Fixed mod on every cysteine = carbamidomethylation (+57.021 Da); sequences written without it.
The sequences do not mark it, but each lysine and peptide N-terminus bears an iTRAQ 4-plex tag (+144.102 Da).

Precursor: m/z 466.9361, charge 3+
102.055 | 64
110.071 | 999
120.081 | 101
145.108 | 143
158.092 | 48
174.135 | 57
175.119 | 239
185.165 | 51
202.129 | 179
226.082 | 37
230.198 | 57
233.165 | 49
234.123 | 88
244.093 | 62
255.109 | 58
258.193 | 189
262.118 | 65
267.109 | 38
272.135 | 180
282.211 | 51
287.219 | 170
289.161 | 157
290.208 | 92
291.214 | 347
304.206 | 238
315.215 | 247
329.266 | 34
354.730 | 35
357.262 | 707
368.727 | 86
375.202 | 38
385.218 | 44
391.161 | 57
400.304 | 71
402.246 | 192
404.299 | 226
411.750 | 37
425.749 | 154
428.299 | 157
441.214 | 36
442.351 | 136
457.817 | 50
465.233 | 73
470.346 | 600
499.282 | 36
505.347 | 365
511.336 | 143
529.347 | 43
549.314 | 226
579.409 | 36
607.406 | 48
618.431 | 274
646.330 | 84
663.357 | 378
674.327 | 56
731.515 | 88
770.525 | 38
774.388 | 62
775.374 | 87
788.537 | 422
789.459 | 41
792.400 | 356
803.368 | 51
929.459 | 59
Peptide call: IVIHENFINR
Assignment confidence: high
Alternatives: none in contention
Chemical formula: C61[13C]3H103N18[15N]O16; Theoretical neutral mass: 1397.7901 Da; Backbone bonds with an ion: 9 of 9; Source protein: Serine protease 46 (Prss46, Q5M8S2); Organism: Mus musculus; Precursor neutral mass: 1397.786 Da; Order not fixed by the main ion series: none
Peak labels:
102.055 | 64 <imm. E>
110.071 | 999 <imm. H>
120.081 | 101 <imm. F>
145.108 | 143 <cleaved tag>
158.092 | 48 <y1-NH3>
174.135 | 57 <?>
175.119 | 239 <y1>
185.165 | 51 <?>
202.129 | 179 <?>
226.082 | 37 <EN-H2O internal>
230.198 | 57 <a1>
233.165 | 49 <?>
234.123 | 88 <NF-CO internal>
244.093 | 62 <EN internal>
255.109 | 58 <?>
258.193 | 189 <b1>
262.118 | 65 <NF internal>
267.109 | 38 <HE internal>
272.135 | 180 <y2-NH3>
282.211 | 51 <?>
287.219 | 170 <?>
289.161 | 157 <y2>
290.208 | 92 <?>
291.214 | 347 <?>
304.206 | 238 <b4²⁺>
315.215 | 247 <?>
329.266 | 34 <a2>
354.730 | 35 <?>
357.262 | 707 <b2>
368.727 | 86 <b5²⁺>
375.202 | 38 <NFI internal>
385.218 | 44 <y3-NH3>
391.161 | 57 <ENF internal>
400.304 | 71 <?>
402.246 | 192 <y3>
404.299 | 226 <?>
411.750 | 37 <?>
425.749 | 154 <b6²⁺>
428.299 | 157 <?>
441.214 | 36 <?>
442.351 | 136 <a3>
457.817 | 50 <?>
465.233 | 73 <y7²⁺>
470.346 | 600 <b3>
499.282 | 36 <b7²⁺>
505.347 | 365 <?>
511.336 | 143 <?>
529.347 | 43 <?>
549.314 | 226 <y4>
579.409 | 36 <a4>
607.406 | 48 <b4>
618.431 | 274 <?>
646.330 | 84 <y5-NH3>
663.357 | 378 <y5>
674.327 | 56 <?>
731.515 | 88 <?>
770.525 | 38 <?>
774.388 | 62 <y6-H2O>
775.374 | 87 <y6-NH3>
788.537 | 422 <?>
789.459 | 41 <?>
792.400 | 356 <y6>
803.368 | 51 <?>
929.459 | 59 <y7>

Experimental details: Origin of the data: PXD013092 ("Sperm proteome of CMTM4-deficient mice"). The sample under study is from Mus musculus. Protease: trypsin. The instrument in this experiment was Q Exactive.